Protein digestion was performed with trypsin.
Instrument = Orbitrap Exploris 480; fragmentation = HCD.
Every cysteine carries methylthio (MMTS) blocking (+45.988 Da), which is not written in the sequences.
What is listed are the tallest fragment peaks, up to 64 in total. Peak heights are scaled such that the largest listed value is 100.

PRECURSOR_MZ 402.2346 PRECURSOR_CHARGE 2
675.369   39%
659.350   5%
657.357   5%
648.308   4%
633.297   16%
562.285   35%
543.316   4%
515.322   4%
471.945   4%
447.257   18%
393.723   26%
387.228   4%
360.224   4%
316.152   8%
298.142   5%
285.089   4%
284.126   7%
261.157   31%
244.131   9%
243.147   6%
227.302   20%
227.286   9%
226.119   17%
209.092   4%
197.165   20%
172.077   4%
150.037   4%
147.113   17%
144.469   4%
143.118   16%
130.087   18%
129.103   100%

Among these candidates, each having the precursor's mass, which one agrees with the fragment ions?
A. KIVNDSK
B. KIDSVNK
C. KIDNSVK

Best fit: B
Matched b and y ions stand at 4 for A, 8 for B and 5 for C.

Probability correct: 99%
Explained peaks:
129.103,y1-H2O
130.087,y1-NH3
147.113,y1
243.147,y2-H2O
244.131,y2-NH3
261.157,y2
298.142,int IDS-H2O
316.152,int IDS
360.224,y3
393.723,precursor-NH3²⁺
447.257,y4
515.322,a5
543.316,b5
562.285,y5
657.357,b6
675.369,y6